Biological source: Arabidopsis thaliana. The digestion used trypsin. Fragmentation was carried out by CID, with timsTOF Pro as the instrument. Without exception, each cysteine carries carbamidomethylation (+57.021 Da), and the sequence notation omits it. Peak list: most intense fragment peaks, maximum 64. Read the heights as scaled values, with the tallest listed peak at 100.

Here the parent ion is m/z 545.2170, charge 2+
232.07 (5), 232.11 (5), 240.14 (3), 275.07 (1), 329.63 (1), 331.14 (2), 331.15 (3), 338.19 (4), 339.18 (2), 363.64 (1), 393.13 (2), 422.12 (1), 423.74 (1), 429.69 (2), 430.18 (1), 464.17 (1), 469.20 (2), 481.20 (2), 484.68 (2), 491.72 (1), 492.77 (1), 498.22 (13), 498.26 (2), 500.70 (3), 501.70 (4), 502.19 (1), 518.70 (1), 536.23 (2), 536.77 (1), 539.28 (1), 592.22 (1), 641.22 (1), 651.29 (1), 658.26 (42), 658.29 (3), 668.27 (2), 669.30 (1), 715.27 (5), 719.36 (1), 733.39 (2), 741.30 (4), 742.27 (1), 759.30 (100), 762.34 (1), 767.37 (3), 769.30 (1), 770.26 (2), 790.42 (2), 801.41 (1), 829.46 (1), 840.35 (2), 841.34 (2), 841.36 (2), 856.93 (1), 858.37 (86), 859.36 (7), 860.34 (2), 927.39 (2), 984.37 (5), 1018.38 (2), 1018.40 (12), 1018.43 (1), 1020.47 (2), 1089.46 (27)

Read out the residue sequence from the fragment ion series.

The precursor appears at m/z 545.2170 with charge 2+; its neutral mass is 1088.419 Da.

Take water plus a proton (19.018) as the start and read the y series from the C-terminus:
y2 338.19: +319.17 = possibly R + Y (order not shown)
y3 498.22: +160.03 = C(+57.02)
y4 658.26: +160.04 = C(+57.02)
y5 759.30: +101.04 = T
y6 858.37: +99.07 = V
y7 1018.38: +160.01 = C(+57.02)
Delta mass, final y ion to intact peptide (MH+): 71.05 = A

Beginning at a proton (1.007), read the b ions from the N-terminus:
b2 232.07: +231.06 = possibly A + C(+57.02) (order not shown)
b3 331.14: +99.07 = V
b5 592.22: +261.08 = possibly C(+57.02) + T, or M(+15.99) + N (order not shown)
Going from the last b ion to the whole peptide (MH+ minus water): 479.20 = an unassigned stretch

Combined: ACVTCC(319.17 Da). These steps give only the mass of each gap.

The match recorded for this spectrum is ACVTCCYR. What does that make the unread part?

319.17 Da is YR, whose residues add up to 319.164.
The whole peptide comes to 1088.420 Da, against 1088.419 measured.

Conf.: very high, 99%
Peak labels: {"b2": 232.07, "y4^2": 329.63, "b3": 331.14, "y2": 338.19, "internal TCC": 422.12, "y6^2": 429.69, "y3-17": 481.20, "y3": 498.22, "y7-18^2": 500.70, "b5": 592.22, "y4-17": 641.22, "y4": 658.26, "y5-18": 741.30, "y5-17": 742.27, "y5": 759.30, "y6-18": 840.35, "y6-17": 841.34, "y6": 858.37, "y7": 1018.38}